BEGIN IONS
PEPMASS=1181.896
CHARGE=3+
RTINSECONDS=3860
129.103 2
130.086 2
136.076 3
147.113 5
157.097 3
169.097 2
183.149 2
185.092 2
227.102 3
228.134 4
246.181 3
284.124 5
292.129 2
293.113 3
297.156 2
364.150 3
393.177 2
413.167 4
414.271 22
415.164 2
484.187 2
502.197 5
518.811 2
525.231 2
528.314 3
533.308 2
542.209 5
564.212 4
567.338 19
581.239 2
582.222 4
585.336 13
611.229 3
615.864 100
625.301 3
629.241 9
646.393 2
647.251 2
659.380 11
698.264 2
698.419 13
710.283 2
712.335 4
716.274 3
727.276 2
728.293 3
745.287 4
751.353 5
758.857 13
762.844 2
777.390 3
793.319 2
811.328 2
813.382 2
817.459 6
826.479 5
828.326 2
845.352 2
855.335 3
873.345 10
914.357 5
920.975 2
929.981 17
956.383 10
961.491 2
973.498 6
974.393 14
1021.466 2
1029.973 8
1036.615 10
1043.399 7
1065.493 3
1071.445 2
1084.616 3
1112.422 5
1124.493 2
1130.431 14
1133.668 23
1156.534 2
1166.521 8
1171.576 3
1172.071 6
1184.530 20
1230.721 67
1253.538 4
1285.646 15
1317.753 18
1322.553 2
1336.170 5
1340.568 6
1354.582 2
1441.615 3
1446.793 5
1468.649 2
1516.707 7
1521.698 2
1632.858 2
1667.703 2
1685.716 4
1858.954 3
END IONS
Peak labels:
147.11  y1
246.18  y2
414.27  y4
528.31  y5
585.34  y6
698.42  y7
826.48  y8
1036.62  y10
518.81  y10^2+
1133.67  y11
567.34  y11^2+
1230.72  y12
615.86  y12^2+
1317.75  y13
659.38  y13^2+
1446.79  y14
1632.86  y16
1858.95  y18
929.98  y18^2+
973.50  y19^2+
1285.65  y25^2+
1336.17  y26^2+
293.11  b2
364.15  b3
582.22  b5
745.29  b6
873.35  b7
974.39  b8
1071.45  b9
1184.53  b10
1685.72  b15
129.10  y1-H2O
130.09  y1-NH3
920.98  y18-H2O^2+
1171.58  y23-H2O^2+
1172.07  y23-NH3^2+
564.21  b5-H2O
727.28  b6-H2O
855.34  b7-H2O
956.38  b8-H2O
1166.52  b10-H2O
1667.70  b15-H2O
845.35  a7
1156.53  a10
157.10  int(SP-CO)
169.10  int(PA)
185.09  int(SP)
227.10  int(PE)
284.12  int(PGE)
292.13  int(YQ)
393.18  int(YQT)
413.17  int(PEGE)
415.16  int(PGEM)
502.20  int(PGEMS)
533.31  int(PPPLQ)
542.21  int(PEGEE)
625.30  int(PLPGEM)
629.24  int(PEGEES)
646.39  int(PPPLQL)
136.08  imm(Y)
Sequence: YEASMYQTPLPGEMSPEGEESPPPLQLGNPAVK, very strong
PTMs: none
Molecular formula: C156H239N37O53S2
Monoisotopic mass: 3542.6585 Da
Backbone bonds with an ion: 23 of 32
Taxon: Homo sapiens
Order not fixed by the main ion series: Y1-E2, S4-M5, P11-M14, P16-E17, G18-E19, P24-L25, P30-A31

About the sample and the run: The sample analysed here came from Homo sapiens. Sample details: strain: U2OS; material: cells; extract: SUMO-modified peptides enriched; method: Q Exactive HF, fractionated; fraction: fraction 3. Cleaved with trypsin. Fragmentation | HCD.